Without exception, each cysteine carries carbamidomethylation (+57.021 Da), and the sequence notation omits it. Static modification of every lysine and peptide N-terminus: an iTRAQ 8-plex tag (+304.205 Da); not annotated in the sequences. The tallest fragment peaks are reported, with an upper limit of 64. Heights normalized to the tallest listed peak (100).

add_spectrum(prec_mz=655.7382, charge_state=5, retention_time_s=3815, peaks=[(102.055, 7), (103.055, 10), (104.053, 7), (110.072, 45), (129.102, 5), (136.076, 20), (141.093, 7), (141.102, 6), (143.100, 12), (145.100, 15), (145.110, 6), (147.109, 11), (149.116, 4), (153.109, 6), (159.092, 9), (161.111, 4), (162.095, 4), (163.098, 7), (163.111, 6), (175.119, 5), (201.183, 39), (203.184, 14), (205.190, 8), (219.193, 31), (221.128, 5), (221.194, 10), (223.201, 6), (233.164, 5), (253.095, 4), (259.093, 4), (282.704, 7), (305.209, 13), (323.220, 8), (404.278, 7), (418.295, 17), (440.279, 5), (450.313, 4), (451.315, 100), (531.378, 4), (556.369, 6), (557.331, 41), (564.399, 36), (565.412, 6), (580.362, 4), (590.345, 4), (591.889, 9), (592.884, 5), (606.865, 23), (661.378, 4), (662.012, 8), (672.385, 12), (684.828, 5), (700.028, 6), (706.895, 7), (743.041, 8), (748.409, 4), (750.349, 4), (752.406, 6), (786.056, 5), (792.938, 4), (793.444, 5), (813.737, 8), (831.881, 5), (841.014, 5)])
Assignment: LVRPEVDVM[Oxidation]CTAFHDNEETFLK [0.50]; LVRPEVDVMCTAFH[Oxidation]DNEETFLK [0.10]
Same sequence; the site is what is uncertain.
Ions assigned (top candidate):
- 451.315: y1
- 564.399: y2
- 282.704: y2^2
- 418.295: b1
- 557.331: b7^2
- 606.865: b8^2
- 102.055: imm. E
- 104.053: imm. M
- 110.072: imm. H
- 305.209: tag ion

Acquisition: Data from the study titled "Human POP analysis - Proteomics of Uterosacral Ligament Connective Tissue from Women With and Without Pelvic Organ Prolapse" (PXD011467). Sample source (organism): Homo sapiens. Sample conditions: material: uterosacral ligament connective tissue. Cleavage enzyme: trypsin. Spectrometer: Q Exactive.